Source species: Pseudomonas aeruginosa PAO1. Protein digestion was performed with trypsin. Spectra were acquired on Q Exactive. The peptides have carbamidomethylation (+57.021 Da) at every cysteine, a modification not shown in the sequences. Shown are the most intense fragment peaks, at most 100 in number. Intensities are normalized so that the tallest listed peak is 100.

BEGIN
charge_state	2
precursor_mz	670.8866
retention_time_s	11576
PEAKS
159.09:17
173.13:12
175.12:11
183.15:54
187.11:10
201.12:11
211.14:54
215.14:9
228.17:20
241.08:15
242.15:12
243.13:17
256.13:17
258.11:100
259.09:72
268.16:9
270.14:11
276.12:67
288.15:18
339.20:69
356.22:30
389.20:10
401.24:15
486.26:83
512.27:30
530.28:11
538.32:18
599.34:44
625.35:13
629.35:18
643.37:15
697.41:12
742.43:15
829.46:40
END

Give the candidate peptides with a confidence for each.
VSSLLEILPLQE, probability 0.99

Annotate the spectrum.
int SL-CO at 173.13 | int LP-CO at 183.15 | b2 at 187.11 | int SL at 201.12 | int LP at 211.14 | int LE-CO at 215.14 | int LQ at 242.15 | int LE at 243.13 | b3-H2O at 256.13 | y2-H2O at 258.11 | y2-NH3 at 259.09 | int SSL-H2O at 270.14 | y2 at 276.12 | int SSL at 288.15 | int PLQ at 339.20 | int LLE at 356.22 | y3 at 389.20 | int SSLL at 401.24 | y4 at 486.26 | y5 at 599.34 | b6 at 629.35 | b7 at 742.43

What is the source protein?
STAS domain-containing protein (PA4452, Q9HVW5), residues 91 to 102.